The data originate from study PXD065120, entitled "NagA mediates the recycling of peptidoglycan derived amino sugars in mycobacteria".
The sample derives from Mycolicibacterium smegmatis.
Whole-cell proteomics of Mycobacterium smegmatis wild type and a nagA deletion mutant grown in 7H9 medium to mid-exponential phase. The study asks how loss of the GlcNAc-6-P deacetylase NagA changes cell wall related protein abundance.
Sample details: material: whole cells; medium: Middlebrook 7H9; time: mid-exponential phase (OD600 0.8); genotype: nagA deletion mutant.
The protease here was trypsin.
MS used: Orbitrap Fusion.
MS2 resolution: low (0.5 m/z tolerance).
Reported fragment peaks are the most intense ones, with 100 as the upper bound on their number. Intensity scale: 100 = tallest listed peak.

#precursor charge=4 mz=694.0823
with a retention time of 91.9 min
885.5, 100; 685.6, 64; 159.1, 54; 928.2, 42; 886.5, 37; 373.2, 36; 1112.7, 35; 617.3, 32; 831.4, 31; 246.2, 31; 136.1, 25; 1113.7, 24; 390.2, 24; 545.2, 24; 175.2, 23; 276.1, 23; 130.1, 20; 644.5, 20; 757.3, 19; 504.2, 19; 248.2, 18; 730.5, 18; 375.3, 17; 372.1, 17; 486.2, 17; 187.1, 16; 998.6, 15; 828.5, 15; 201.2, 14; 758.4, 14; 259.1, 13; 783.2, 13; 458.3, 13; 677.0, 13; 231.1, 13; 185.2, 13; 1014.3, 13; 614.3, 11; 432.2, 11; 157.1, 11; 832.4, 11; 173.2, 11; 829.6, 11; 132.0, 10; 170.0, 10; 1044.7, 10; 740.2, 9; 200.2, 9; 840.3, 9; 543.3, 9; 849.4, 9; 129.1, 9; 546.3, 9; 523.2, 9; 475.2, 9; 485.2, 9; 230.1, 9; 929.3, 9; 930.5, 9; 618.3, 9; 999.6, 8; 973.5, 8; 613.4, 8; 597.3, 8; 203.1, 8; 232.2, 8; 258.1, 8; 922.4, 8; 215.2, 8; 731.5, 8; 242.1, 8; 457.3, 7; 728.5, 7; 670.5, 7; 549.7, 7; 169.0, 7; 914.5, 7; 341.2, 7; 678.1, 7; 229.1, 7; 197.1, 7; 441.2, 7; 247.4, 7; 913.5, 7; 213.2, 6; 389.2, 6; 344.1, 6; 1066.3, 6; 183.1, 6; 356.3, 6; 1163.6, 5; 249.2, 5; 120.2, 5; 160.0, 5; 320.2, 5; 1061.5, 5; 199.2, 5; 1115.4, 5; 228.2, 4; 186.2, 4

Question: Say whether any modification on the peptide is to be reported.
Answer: No, none.

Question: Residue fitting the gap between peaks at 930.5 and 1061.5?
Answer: Here the gap is 131.0, a match for methionine (M) with its residue mass of 131.0.

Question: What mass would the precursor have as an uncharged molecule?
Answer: It comes to 2772.300 Da, via (m/z − 1.00728) × 4.

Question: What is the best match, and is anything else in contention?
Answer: WSDIDMYQHINHATMVTILEEAR
Confidence: 99%

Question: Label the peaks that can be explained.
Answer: 685.6 = y12^2 | 159.1 = Imm-W | 617.3 = y5 or b5 | 831.4 = y7 | 246.2 = y2 | 136.1 = Imm-Y | 175.2 = y1 | 504.2 = y4 | 730.5 = y6 | 375.3 = y3 | 486.2 = y4-18 | 157.1 = y1-18 | 832.4 = y7+i | 930.5 = y8 | 922.4 = b15^2 | 731.5 = y6+i | 389.2 = b3 | 1061.5 = y9 | 228.2 = y2-18